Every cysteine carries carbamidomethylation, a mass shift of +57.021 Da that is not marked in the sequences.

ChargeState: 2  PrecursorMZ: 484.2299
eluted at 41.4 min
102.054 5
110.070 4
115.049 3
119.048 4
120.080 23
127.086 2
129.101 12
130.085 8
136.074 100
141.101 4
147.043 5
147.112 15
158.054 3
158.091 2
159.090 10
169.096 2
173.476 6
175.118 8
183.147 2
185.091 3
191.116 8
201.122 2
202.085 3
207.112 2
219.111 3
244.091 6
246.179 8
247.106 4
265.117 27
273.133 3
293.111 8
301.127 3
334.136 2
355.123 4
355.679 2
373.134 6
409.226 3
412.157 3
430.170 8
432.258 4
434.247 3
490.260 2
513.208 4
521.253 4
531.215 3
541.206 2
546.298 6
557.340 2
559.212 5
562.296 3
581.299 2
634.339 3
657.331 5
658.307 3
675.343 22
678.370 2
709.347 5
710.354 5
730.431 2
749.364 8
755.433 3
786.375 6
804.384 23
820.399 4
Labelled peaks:
- 102.054: E immonium
- 129.101: y1-H2O
- 130.085: y1-NH3
- 136.074: Y immonium
- 147.112: y1
- 159.090: W immonium
- 244.091: internal-EN
- 246.179: y2
- 265.117: a2
- 273.133: internal-NW-CO
- 293.111: b2
- 301.127: internal-NW
- 355.123: internal-EEN-H2O
- 373.134: internal-EEN
- 412.157: internal-ENW-H2O
- 430.170: internal-ENW
- 432.258: y3
- 546.298: y4
- 559.212: internal-EENW
- 657.331: y5-H2O
- 675.343: y5
- 786.375: y6-H2O
- 804.384: y6
Call: YEENWVK
Probability correct: 0.99
Also possible: -
Modifications: none
Elemental formula: C45H62N10O14
Calculated mass: 966.4447 Da
Explained intensity: 65%
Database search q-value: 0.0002
From protein: Wings apart-like protein homolog (ROHU_036251, A0A498NCJ1)
Position in protein: 360-366
Organism: Labeo rohita
Observed mass: 966.445 Da
Likely interfering peptide: FADLTDSAK, 2+, precursor 484.24. Ions: b2 219.111, b3 334.136, y5 521.253, y6 634.339, y7 749.364, y8 820.399

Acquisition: Organism(s): Labeo rohita. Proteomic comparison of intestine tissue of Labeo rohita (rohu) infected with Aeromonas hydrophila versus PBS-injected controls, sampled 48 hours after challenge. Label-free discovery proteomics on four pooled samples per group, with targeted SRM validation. The sample: material: intestine tissue; treatment: vehicle (PBS injection); time: 48 hours post infection. Protease for the digest: trypsin. Spectra from Orbitrap Fusion, fragmentation method HCD.